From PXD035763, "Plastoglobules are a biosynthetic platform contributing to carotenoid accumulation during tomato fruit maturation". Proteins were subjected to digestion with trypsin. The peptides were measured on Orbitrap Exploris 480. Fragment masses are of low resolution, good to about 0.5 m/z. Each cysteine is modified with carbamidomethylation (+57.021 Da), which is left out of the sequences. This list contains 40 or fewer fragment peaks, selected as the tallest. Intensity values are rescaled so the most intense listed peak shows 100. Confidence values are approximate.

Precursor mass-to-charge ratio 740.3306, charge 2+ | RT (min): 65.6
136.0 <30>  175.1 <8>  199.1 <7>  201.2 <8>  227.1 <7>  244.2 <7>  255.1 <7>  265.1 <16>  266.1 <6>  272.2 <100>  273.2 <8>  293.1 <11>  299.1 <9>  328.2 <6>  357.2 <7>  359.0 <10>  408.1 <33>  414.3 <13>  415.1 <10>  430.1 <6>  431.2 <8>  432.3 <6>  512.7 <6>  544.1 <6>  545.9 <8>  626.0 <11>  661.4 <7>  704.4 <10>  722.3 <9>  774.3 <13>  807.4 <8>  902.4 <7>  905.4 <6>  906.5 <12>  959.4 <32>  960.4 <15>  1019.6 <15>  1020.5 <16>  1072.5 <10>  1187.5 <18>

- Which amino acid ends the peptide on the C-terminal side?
  Arginine, symbol R.

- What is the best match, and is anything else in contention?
  1) YEDLGQLCNDPR (0.99)

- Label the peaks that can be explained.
  175.1 (y(1)), 255.1 (y(2)-NH3), 265.1 (a(2)), 272.2 (y(2)), 293.1 (b(2)), 408.1 (b(3)), 661.4 (y(5)), 774.3 (y(6)), 902.4 (y(7)), 959.4 (y(8)), 960.4 (y(8)+i), 1072.5 (y(9)), 1187.5 (y(10))

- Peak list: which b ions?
  b2 and b3.

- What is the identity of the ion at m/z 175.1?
  Peak m/z 175.1 -> y(1): the last residue (R), charge 1+.